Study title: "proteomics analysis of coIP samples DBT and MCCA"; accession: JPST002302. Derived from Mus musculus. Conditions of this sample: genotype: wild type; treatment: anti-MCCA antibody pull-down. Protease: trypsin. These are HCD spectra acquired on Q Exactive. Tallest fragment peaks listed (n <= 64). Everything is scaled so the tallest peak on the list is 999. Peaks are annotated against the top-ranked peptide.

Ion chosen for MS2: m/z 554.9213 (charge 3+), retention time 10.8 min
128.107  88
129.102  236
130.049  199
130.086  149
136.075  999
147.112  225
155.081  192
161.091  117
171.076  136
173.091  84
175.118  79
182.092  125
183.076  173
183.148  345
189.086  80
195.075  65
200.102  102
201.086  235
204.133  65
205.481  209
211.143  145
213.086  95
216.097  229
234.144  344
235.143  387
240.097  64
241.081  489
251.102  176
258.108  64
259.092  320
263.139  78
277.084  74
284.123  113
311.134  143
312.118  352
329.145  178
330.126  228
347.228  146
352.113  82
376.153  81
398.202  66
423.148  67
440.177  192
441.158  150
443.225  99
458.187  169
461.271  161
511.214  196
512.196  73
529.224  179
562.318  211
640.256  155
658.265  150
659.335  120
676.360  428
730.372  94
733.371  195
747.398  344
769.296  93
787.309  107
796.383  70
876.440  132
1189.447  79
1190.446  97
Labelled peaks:
147.112: y1
234.144: y2
347.228: y3
461.271: y4
562.318: y5
676.360: y6
747.398: y7
876.440: y8
200.102: b2
329.145: b3
458.187: b4
529.224: b5
658.265: b6
787.309: b7
129.102: y1-H2O
130.086: y1-NH3
659.335: y6-NH3
730.372: y7-NH3
182.092: b2-H2O
183.076: b2-NH3
311.134: b3-H2O
312.118: b3-NH3
440.177: b4-H2O
441.158: b4-NH3
511.214: b5-H2O
512.196: b5-NH3
640.256: b6-H2O
769.296: b7-H2O
173.091: internal AE-CO
201.086: internal AE
216.097: internal NT
241.081: internal EE-H2O
259.092: internal EE
330.126: internal AEE
443.225: internal NTNL
Potential peptides:
1. QAEEAEEQ(+0.98)ANTNLSK (0.80)
2. QAEEAEEQANTNLSK with an M+1 precursor (0.15)